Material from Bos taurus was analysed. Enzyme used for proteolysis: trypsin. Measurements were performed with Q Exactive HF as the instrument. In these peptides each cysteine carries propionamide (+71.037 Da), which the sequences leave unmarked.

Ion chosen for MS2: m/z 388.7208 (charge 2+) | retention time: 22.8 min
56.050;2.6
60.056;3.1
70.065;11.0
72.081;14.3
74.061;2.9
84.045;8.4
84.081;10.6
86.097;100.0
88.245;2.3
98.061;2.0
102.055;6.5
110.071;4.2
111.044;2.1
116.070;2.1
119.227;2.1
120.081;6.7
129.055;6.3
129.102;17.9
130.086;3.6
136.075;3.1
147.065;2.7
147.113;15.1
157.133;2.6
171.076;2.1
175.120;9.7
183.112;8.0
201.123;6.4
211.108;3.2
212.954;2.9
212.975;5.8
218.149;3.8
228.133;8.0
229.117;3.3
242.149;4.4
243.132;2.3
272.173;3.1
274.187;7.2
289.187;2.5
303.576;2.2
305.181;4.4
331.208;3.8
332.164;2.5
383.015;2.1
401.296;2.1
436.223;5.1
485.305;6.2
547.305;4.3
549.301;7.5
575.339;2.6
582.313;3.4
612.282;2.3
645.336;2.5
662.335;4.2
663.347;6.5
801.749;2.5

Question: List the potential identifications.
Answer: LNIM[+15.9949]AAK 99%

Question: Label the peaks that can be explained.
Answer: [(84.081, "immonium K-NH3"), (86.097, "immonium L/I"), (129.102, "y1-H2O"), (130.086, "y1-NH3"), (147.113, "y1"), (201.123, "y2-NH3"), (211.108, "b2-NH3"), (218.149, "y2"), (228.133, "b2"), (289.187, "y3"), (332.164, "internal IM[+15.9949]A"), (436.223, "y4"), (485.305, "y5-CH4SO"), (549.301, "y5"), (663.347, "y6")]

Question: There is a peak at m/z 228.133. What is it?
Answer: The signal at m/z 228.133 is annotated b2: the first 2 residues (LN), charge 1+.

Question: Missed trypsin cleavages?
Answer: The peptide contains none.

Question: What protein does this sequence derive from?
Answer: Catenin alpha-1 (CTNNA1, Q3MHM6), residues 187 to 193.